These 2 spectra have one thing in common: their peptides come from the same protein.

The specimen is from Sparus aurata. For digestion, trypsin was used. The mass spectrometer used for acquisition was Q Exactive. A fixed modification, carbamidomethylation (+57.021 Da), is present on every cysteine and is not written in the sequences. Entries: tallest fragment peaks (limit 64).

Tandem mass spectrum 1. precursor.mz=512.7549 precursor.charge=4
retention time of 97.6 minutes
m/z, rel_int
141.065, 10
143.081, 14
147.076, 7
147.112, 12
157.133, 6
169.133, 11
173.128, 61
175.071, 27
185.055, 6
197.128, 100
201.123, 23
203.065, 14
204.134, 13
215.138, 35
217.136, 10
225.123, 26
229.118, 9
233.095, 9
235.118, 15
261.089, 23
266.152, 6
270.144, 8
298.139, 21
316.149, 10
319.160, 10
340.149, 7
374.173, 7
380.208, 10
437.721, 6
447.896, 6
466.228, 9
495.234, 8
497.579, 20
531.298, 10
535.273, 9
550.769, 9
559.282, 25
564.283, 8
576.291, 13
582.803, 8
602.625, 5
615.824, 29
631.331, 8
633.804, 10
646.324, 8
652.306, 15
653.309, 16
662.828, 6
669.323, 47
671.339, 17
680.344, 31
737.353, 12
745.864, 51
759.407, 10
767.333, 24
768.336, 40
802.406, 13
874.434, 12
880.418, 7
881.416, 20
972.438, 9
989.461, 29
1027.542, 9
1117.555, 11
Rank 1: ELDSLMEIKDDLDRNNK
Conf.: very high, 99%
Next best: nothing close
Fragment assignments:
y12^2+	745.864
a2	215.138
y11^2+	680.344
y8	989.461
y10^2+	615.824
b2-18	225.123
y9^2+	559.282
LDS-18 internal	298.139
y12^3+	497.579
y11-18^2+	671.339
y13^2+	802.406
y7	874.434
y1	147.112
y12-17^2+	737.353
y9	1117.555
y4	531.298
y6	759.407
y6^2+	380.208
LDS internal	316.149
y13^3+	535.273
y8-17	972.438
y9-17^2+	550.769
y14^3+	564.283
y5	646.324
y8^2+	495.234
b3-18	340.149
LME internal	374.173
y7^2+	437.721
y4^2+	266.152
y15^3+	602.625
Probable co-eluting peptide: AAIDWFDGK, 2+, precursor 511.75. Ions: b2 143.081, y2 204.134, y3 319.160, y4 466.228, y5 652.306, y6 767.333, y7 880.418

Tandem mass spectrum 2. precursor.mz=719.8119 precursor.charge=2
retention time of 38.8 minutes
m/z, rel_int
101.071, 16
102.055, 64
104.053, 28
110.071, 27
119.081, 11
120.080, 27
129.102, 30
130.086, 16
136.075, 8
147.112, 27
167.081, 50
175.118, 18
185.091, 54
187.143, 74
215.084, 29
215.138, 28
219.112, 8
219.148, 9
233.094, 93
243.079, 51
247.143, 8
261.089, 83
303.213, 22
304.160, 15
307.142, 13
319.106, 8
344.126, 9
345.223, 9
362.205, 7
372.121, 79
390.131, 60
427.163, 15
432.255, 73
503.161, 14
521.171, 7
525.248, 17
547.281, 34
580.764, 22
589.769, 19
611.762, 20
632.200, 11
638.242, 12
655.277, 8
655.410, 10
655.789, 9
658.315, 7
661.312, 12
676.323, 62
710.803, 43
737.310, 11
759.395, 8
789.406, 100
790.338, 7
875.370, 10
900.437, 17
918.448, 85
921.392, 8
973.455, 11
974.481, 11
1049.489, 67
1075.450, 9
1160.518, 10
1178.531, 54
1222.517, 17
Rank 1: EMEMELEDERK
Conf.: very high, 99%
Next best: nothing close
Fragment assignments:
y6	789.406
a2	233.094
y7	918.448
b2	261.089
b3-18	372.121
y3	432.255
y8	1049.489
a1	102.055
y5	676.323
b3	390.131
y9	1178.531
b2-18	243.079
precursor-18^2+	710.803
y4	547.281
y1-18	129.102
M immonium	104.053
y1	147.112
y2	303.213
y9-18^2+	580.764
y9^2+	589.769
y7-18	900.437
y8^2+	525.248
y1-17	130.086
b4-18	503.161
b10-17^2+	638.242
b5-18	632.200
y9-18	1160.518
b4	521.171
y5-18	658.315

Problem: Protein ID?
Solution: Myosin-9 (MYH9, A0A671YF00).